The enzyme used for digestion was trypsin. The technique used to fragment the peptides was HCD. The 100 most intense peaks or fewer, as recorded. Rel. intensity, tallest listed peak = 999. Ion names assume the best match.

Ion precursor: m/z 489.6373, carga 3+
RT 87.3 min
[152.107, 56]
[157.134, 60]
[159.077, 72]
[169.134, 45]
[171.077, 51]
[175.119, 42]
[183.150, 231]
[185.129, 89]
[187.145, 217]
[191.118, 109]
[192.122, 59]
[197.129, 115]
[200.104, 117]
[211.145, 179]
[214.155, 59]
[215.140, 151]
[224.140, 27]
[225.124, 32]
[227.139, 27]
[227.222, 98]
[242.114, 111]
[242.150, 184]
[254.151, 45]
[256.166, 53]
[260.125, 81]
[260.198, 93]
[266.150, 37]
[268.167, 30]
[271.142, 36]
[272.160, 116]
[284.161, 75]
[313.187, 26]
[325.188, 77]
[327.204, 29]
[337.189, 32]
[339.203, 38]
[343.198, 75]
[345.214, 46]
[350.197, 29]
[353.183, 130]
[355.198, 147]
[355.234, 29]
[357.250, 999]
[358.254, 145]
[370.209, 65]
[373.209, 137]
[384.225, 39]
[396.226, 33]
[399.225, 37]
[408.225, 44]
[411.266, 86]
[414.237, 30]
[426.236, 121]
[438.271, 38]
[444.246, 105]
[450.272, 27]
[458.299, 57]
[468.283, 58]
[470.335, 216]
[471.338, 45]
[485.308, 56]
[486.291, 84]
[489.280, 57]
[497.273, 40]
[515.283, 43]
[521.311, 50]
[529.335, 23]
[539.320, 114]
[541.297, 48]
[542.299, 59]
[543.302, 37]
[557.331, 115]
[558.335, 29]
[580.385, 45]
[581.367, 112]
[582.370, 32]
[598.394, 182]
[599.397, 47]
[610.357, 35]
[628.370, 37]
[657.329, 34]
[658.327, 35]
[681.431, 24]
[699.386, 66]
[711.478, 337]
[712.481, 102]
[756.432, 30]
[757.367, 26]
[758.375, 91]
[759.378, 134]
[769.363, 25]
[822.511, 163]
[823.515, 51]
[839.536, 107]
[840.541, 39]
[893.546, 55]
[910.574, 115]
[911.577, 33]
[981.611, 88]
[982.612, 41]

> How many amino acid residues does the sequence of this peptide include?
Length: 14 residues.

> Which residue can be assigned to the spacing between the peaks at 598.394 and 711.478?
The residue matching the gap of 113.084 is leucine or isoleucine (L/I), residue mass 113.084.

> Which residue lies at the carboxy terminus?
K, that is, lysine.

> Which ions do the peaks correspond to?
260.198 = y2, 357.250 = y3, 470.335 = y4, 598.394 = y5, 711.478 = y6, 839.536 = y7, 910.574 = y8, 981.611 = y9, 215.140 = b2, 373.209 = b4, 486.291 = b5, 557.331 = b6, 628.370 = b7, 756.432 = b8, 581.367 = y5-NH3, 822.511 = y7-NH3, 893.546 = y8-NH3, 197.129 = b2-H2O, 284.161 = b3-H2O, 355.198 = b4-H2O, 468.283 = b5-H2O, 539.320 = b6-H2O, 610.357 = b7-H2O, 187.145 = a2, 345.214 = a4, 458.299 = a5, 529.335 = a6, 157.134 = internal-AL-CO, 159.077 = internal-SA, 183.150 = internal-IP-CO, 185.129 = internal-AL, 200.104 = internal-AQ, 211.145 = internal-IP, 214.155 = internal-QL-CO, 242.114 = internal-TSA-H2O, 242.150 = internal-QL, 254.151 = internal-SAL-H2O, 256.166 = internal-ALA, 260.125 = internal-TSA, 271.142 = internal-AAQ, 272.160 = internal-SAL, 313.187 = internal-AQL, 327.204 = internal-ALAA, 339.203 = internal-QIP, 343.198 = internal-SALA, 355.234 = internal-LQI, 370.209 = internal-QLQ, 384.225 = internal-LAAQ, 358.254 = y3 13C, 471.338 = y4 13C, 558.335 = b6 13C, 582.370 = y5-NH3 13C, 599.397 = y5 13C, 712.481 = y6 13C, 823.515 = y7-NH3 13C, 840.541 = y7 13C, 911.577 = y8 13C, 982.612 = y9 13C

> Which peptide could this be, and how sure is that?
LTSALAAQLQIPIK
Chance of being right: 99%

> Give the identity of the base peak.
m/z 357.250 is identified as y3, representing the last 3 residues (PIK), charge 1+.

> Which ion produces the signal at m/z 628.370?
m/z 628.370 is labelled b7, which refers to the first 7 residues (LTSALAA), charge 1+.

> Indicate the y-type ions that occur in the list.
y2, y3, y4, y5, y6, y7, y8 and y9.

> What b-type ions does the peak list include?
b2, b4, b5, b6, b7 and b8.